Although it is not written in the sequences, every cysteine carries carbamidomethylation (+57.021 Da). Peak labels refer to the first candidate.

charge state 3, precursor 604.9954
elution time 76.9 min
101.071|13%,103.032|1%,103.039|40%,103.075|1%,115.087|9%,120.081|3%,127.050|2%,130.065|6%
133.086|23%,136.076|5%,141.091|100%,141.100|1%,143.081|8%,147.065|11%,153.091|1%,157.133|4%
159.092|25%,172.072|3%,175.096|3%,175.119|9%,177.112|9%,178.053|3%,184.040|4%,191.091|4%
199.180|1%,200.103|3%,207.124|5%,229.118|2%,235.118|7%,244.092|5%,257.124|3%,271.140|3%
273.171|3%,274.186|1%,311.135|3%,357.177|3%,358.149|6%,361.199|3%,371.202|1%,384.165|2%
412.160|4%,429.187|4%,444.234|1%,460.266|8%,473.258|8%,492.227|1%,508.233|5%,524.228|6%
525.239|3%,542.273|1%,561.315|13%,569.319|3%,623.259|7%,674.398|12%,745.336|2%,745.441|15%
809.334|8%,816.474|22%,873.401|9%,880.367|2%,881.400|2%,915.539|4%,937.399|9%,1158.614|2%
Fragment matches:
175.119 → y1 +R
274.186 → y2 +V
460.266 → y3 +W
561.315 → y4 +T
674.398 → y5 +L
745.441 → y6 +A
816.474 → y7 +A
915.539 → y8 +V
1158.614 → y10 +DQ
172.072 → b2 +GN
358.149 → b3 +W
429.187 → b4 +A
542.273 → b5 +L
412.160 → b4-NH3
525.239 → b5-NH3
357.177 → internal LDQ
101.071 → immonium Q
159.092 → immonium W
ID: GNWALLDQVAALTWVR
How sure: 0.99
Lower-ranked matches: none in contention
Mass error: -2.1 ppm | Cleavages seen: 13 of 15 | Observed mass: 1811.964 Da | Order not shown by the fragments: G1-N2, D7-Q8

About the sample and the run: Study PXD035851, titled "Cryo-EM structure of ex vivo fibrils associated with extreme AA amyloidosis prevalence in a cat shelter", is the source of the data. The sample was prepared from Felis catus. The sample: strain: domestic short hair; material: kidney; health: AA amyloidosis with renal failure; setting: animal shelter. Peptides were generated by digestion with trypsin. The peptide ions were fragmented by HCD; the mass spectrometer was Q Exactive.